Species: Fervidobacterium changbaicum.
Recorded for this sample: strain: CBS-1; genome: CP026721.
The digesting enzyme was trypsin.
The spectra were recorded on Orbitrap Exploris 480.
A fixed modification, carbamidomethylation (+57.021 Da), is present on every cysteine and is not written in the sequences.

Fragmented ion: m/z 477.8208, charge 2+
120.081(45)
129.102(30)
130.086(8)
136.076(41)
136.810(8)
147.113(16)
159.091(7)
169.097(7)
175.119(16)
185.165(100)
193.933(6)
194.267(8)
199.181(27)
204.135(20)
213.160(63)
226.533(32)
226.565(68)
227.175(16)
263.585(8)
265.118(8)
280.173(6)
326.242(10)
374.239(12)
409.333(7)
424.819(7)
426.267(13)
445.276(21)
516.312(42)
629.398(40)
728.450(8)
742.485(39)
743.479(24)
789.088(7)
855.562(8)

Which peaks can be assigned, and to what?
147.113 -> y1+, 204.135 -> y2+, 374.239 -> y4+, 445.276 -> y5+, 516.312 -> y6+, 629.398 -> y7+, 742.485 -> y8+, 855.562 -> y9+, 213.160 -> b2+, 326.242 -> b3+, 129.102 -> y1-H2O+, 130.086 -> y1-NH3+, 185.165 -> a2+, 199.181 -> LI-CO internal, 227.175 -> LI internal

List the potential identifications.
VLILAAGLGK
Posterior probability: 99%

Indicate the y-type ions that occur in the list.
y1, y2, y4, y5, y6, y7, y8 and y9.